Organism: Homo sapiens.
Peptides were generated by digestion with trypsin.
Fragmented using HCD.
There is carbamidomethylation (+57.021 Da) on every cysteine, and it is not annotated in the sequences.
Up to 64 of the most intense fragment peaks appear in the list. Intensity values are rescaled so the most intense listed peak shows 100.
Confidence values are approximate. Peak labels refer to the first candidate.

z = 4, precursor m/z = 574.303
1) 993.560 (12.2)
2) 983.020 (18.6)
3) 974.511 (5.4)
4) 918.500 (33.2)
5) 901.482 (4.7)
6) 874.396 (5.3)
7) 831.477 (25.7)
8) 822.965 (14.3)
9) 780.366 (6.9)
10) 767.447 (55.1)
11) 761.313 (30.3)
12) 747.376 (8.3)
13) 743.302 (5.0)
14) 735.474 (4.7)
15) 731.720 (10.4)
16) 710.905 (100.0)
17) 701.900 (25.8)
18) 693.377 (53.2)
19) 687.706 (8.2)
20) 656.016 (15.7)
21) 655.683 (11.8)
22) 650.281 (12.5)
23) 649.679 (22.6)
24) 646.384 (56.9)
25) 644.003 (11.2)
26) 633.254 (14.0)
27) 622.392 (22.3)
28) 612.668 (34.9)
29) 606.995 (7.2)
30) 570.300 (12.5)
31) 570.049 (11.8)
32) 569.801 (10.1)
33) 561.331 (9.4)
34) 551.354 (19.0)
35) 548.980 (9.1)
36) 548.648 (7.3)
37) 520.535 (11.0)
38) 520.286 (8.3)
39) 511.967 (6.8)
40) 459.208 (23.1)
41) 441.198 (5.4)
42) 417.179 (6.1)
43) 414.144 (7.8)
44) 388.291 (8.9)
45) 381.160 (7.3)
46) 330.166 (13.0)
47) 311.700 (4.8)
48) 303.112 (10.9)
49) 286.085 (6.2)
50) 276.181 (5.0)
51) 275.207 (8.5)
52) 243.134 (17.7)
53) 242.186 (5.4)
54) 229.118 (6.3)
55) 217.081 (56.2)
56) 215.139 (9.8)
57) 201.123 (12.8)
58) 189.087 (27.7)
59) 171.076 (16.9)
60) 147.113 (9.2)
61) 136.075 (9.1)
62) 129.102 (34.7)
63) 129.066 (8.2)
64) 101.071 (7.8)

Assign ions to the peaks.
| m/z | ion |
|---|---|
| 147.113 | y1+ |
| 275.207 | y2+ |
| 388.291 | y3+ |
| 551.354 | y4+ |
| 276.181 | y4++ |
| 622.392 | y5+ |
| 311.700 | y5++ |
| 735.474 | y6+ |
| 993.560 | y8+ |
| 561.331 | y9++ |
| 646.384 | y11++ |
| 710.905 | y12++ |
| 767.447 | y13++ |
| 511.967 | y13+++ |
| 831.477 | y14++ |
| 633.254 | b5+ |
| 761.313 | b6+ |
| 874.396 | b7+ |
| 780.366 | b13++ |
| 129.102 | y1-H2O+ |
| 701.900 | y12-H2O++ |
| 822.965 | y14-NH3++ |
| 743.302 | b6-H2O+ |
| 569.801 | prec-H2O++++ |
| 570.049 | prec-NH3++++ |
| 201.123 | internal-DL-CO |
| 215.139 | internal-LE-CO |
| 229.118 | internal-DL |
| 242.186 | internal-LK |
| 243.134 | internal-LE |
| 101.071 | imm. Q |
| 136.075 | imm. Y |
| 570.300 | prec-NH3++++ iso1 |

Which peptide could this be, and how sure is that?
(carb)-TDLEMQIEGLKEELAYLKK, probability 99%

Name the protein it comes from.
Keratin, type I cytoskeletal 19 (KRT19, P08727), residues 198 to 216.

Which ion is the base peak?
m/z 710.905, ion y12++, the last 12 residues (EGLKEELAYLKK), charge 2+.